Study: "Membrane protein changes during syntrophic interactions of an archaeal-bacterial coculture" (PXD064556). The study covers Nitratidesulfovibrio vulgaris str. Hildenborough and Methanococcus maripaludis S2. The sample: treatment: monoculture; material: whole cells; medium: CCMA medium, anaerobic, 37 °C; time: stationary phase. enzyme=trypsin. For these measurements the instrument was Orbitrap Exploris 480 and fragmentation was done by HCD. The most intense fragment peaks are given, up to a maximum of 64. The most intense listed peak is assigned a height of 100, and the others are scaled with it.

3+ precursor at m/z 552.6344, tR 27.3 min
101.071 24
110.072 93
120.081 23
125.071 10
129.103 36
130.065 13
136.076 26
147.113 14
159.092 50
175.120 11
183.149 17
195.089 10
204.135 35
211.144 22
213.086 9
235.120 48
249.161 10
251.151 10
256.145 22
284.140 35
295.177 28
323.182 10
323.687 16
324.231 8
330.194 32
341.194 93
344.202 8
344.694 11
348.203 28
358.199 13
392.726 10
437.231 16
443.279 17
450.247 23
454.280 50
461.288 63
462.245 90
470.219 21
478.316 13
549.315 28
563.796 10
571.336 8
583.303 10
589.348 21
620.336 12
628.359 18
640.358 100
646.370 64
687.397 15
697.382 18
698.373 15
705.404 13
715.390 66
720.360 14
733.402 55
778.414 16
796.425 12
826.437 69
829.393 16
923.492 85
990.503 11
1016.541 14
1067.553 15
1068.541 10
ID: HPLIQGSPWWIHGK
How sure: 99%
Chemical formula: C80H114N22O17
Monoisotopic mass: 1654.8732 Da
Precursor mass error: +4.9 ppm
Backbone bonds with an ion: 12 of 13
Protein match: RNA 2'-O-methyl modification protein (NOP5/NOP56) (MMP0596, Q6LZM8)
Protein positions: 312-325
Organism: Methanococcus maripaludis
Neutral mass: 1654.881 Da
Termini: one end was not made by the enzyme
Stretches of unproven order: H1-P2
Matched peaks: 640.358 [y5], 110.072 [Imm-H], 341.194 [y3], 462.245 [y7(2+)], 923.492 [y7], 826.437 [y6], 715.390 [b7-H2O], 646.370 [b6], 461.288 [b4], 733.402 [b7], 454.280 [y4], 159.092 [Imm-W], 235.120 [b2], 129.103 [y1-H2O], 204.135 [y2], 284.140 [internal PW], 330.194 [b3-H2O], 295.177 [b5(2+)], 348.203 [b3], 101.071 [Imm-Q], 211.144 [internal PL], 256.145 [internal PW-CO], 470.219 [internal PWW], 589.348 [b5], 628.359 [b6-H2O], 443.279 [b4-H2O], 183.149 [internal PL-CO], 437.231 [internal WIH], 323.687 [b6(2+)], 1067.553 [y9], 720.360 [internal PWWIH], 147.113 [y1], 1016.541 [b9], 705.404 [a7], 358.199 [b7-H2O(2+)], 323.182 [y3-H2O], 195.089 [internal HG], 583.303 [internal PWWI], 251.151 [internal IH], 571.336 [b5-H2O], 324.231 [internal PLI]